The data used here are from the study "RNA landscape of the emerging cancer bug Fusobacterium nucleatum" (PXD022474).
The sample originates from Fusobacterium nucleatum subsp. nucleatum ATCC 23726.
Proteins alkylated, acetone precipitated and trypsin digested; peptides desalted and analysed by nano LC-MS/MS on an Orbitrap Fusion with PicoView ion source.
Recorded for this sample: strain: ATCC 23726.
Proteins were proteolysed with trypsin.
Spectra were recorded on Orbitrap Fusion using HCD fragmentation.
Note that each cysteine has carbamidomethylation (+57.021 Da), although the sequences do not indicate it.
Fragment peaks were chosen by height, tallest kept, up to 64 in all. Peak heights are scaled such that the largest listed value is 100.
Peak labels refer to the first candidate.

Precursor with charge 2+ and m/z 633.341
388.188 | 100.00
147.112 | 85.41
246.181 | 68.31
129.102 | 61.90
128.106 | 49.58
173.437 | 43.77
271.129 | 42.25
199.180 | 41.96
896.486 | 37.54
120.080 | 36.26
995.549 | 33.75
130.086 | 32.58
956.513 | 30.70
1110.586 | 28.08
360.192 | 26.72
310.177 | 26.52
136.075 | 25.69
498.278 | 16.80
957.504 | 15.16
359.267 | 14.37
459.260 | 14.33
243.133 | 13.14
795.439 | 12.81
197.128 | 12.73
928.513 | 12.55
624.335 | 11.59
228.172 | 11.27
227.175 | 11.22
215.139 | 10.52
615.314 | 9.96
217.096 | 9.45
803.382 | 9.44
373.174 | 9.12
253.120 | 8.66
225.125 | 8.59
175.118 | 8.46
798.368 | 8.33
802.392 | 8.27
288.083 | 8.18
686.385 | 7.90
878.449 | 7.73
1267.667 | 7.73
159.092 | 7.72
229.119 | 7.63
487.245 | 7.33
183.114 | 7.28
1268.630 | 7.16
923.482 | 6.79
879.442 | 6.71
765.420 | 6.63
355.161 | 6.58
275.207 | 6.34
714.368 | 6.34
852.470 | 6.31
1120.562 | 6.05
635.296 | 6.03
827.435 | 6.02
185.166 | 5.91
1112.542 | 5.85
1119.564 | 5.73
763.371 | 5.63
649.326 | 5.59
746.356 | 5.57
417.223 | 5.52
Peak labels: 147.11 [y1 +K], 310.18 [y2 +Y], 795.44 [y6], 896.49 [y7 +T], 995.55 [y8 +V], 498.28 [y8++], 1110.59 [y9 +D], 271.13 [b2 +(+42.01)-ID], 714.37 [b6], 956.51 [b8 +LE], 1119.56 [b9 +Y], 129.10 [y1-H2O], 130.09 [y1-NH3], 879.44 [y7-NH3], 253.12 [b2-H2O], 128.11 [a1], 243.13 [a2], 686.39 [a6], 928.51 [a8], 624.34 [prec-H2O++], 136.08 [Imm-Y], 1120.56 [b9 isotope]
Top candidate: (+42.01)-IDVTSRLEYK
Reliability: 0.80
Precursor neutral mass: 1264.667 Da